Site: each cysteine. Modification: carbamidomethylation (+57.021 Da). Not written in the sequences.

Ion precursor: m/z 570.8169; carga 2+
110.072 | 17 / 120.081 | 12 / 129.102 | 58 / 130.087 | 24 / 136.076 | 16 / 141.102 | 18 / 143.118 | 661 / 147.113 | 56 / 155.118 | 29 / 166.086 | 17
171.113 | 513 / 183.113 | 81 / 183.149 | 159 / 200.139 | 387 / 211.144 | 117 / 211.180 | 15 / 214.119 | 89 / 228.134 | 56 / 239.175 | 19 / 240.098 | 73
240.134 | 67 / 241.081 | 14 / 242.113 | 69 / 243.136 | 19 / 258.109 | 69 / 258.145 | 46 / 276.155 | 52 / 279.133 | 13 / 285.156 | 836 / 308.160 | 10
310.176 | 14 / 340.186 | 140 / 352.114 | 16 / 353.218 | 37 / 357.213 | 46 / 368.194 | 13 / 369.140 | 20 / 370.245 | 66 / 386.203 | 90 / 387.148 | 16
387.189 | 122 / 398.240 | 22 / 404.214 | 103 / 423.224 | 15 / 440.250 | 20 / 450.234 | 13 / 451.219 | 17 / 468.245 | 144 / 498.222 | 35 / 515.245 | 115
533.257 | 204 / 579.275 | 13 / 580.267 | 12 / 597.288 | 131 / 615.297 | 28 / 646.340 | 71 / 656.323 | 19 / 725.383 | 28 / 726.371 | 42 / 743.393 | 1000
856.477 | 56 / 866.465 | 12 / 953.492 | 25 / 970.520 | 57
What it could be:
1) AVNIPIEQEK [0.99]
Modifications: none | Monoisotopic mass: 1139.6186 Da | Error: +0.5 ppm | Explained intensity: 89% | Cleavages seen: 8 of 9 | Residues the ladder does not order: A1-V2
Identified fragments:
110.072 | 17 ? / 120.081 | 12 ? / 129.102 | 58 y1-H2O / 130.087 | 24 y1-NH3 / 136.076 | 16 ? / 141.102 | 18 ? / 143.118 | 661 a2 / 147.113 | 56 y1 / 155.118 | 29 ? / 166.086 | 17 ?
171.113 | 513 b2 / 183.113 | 81 ? / 183.149 | 159 internal-IP-CO / 200.139 | 387 internal-NI-CO / 211.144 | 117 internal-IP / 211.180 | 15 ? / 214.119 | 89 internal-VN / 228.134 | 56 internal-NI / 239.175 | 19 ? / 240.098 | 73 internal-EQ-H2O
240.134 | 67 ? / 241.081 | 14 ? / 242.113 | 69 ? / 243.136 | 19 internal-IE / 258.109 | 69 internal-EQ / 258.145 | 46 y2-H2O / 276.155 | 52 y2 / 279.133 | 13 ? / 285.156 | 836 b3 / 308.160 | 10 ?
310.176 | 14 ? / 340.186 | 140 internal-PIE / 352.114 | 16 ? / 353.218 | 37 ? / 357.213 | 46 ? / 368.194 | 13 ? / 369.140 | 20 internal-EQE-H2O / 370.245 | 66 a4 / 386.203 | 90 y3-H2O / 387.148 | 16 internal-EQE
387.189 | 122 y3-NH3 / 398.240 | 22 b4 / 404.214 | 103 y3 / 423.224 | 15 ? / 440.250 | 20 ? / 450.234 | 13 ? / 451.219 | 17 ? / 468.245 | 144 internal-PIEQ / 498.222 | 35 ? / 515.245 | 115 y4-H2O
533.257 | 204 y4 / 579.275 | 13 ? / 580.267 | 12 ? / 597.288 | 131 internal-PIEQE / 615.297 | 28 ? / 646.340 | 71 y5 / 656.323 | 19 ? / 725.383 | 28 y6-H2O / 726.371 | 42 y6-NH3 / 743.393 | 1000 y6
856.477 | 56 y7 / 866.465 | 12 ? / 953.492 | 25 y8-NH3 / 970.520 | 57 y8

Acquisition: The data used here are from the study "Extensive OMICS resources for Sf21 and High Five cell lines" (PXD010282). Species in the dataset: Spodoptera frugiperda and Trichoplusia ni. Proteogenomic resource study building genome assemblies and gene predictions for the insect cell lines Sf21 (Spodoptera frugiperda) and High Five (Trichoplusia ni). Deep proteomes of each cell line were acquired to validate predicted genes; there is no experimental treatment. Recorded for this sample: strain: Sf21; material: cells; extract: tryptic peptides, high pH reversed-phase prefractionated; method: MaxQuant Andromeda peak list, HCD FTMS. Cleavage enzyme: trypsin. Peaks come from MaxQuant's processed lists, in which most multiply charged fragments are given as 1+.